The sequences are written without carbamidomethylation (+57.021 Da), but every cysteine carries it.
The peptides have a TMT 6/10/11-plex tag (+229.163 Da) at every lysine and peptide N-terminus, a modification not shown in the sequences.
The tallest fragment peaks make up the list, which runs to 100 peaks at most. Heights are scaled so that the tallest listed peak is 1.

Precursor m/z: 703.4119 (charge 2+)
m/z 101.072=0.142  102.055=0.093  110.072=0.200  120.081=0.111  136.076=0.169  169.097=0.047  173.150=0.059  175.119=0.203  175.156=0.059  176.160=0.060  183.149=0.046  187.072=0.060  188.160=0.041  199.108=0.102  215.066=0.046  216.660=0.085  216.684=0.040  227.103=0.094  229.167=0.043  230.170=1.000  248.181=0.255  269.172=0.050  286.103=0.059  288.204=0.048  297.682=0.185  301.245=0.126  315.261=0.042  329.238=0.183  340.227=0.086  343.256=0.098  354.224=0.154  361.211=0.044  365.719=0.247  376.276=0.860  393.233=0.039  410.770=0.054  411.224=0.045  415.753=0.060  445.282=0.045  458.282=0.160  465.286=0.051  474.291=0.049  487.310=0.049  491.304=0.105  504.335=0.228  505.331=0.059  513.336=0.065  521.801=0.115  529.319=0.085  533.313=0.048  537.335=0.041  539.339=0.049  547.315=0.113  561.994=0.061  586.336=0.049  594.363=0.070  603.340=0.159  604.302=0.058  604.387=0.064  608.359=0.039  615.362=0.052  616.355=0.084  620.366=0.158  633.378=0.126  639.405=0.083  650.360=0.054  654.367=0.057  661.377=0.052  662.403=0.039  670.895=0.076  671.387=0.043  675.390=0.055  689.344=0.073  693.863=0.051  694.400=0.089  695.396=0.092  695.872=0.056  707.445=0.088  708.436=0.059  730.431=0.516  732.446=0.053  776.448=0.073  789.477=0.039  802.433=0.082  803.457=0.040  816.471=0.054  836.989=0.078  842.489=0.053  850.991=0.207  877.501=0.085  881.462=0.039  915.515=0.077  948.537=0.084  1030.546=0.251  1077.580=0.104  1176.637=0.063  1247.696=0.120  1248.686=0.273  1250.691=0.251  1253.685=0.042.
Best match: VEACLLDK, 99%
Mods: only the fixed ones; Formula: C56[13C]8H110N12[15N]2O18S; Mass error: +2.9 ppm; Intensity explained: 32%; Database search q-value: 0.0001; Taxon: Rattus norvegicus; Neutral mass: 1404.809 Da
Annotation:
102.055 E immonium
230.170 intact tag
301.245 a(1)
329.238 b(1)
376.276 y(1)
458.282 b(2)
491.304 y(2)
529.319 b(3)
604.387 y(3)
689.344 b(4)
694.400 precursor-H2O++
802.433 b(5)
877.501 y(5)
915.515 b(6)
948.537 y(6)
1030.546 b(7)
1077.580 y(7)

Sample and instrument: Sample from Rattus norvegicus. Adenohypophysis lysed in 8 M urea, reduced, alkylated, trypsin digested, TMT labelled, high-pH reverse-phase fractionated, IMAC phosphopeptide enrichment; EASY-nLC 1200 nanoLC coupled to Q Exactive HF-X, DDA, MaxQuant. Sample details: material: adenohypophysis; multiplexed conditions: negative control and GnRH (gonadorelin) treated. The digestion used trypsin. Fragmented using HCD.